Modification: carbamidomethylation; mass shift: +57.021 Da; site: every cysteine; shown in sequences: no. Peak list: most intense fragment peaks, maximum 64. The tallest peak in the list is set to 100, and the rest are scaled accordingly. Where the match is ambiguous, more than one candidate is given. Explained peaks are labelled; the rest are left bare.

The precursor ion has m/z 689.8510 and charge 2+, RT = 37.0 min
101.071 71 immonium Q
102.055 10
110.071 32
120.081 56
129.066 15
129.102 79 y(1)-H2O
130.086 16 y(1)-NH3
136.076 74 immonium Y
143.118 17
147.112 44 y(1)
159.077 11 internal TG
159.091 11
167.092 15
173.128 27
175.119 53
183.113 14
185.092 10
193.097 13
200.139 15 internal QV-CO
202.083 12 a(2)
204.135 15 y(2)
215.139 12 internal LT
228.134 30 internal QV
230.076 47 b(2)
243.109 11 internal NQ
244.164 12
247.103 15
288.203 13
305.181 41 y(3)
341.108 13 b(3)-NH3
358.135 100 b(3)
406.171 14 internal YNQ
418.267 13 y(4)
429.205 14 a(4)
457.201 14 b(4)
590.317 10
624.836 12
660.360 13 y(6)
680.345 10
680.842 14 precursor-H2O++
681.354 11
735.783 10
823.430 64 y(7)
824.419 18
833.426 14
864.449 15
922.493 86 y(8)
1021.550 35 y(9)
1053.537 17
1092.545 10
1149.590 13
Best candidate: NDQVVYNQLTGK [almost certain]
Theoretical neutral mass: 1377.6888 Da
Mass error: -1.0 ppm
Matched intensity: 66%
Bonds covered: 9 of 11
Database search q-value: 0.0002
Residues the ladder does not order: N1-D2, N7-Q8

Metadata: Protease: trypsin. Setup: Q Exactive, HCD.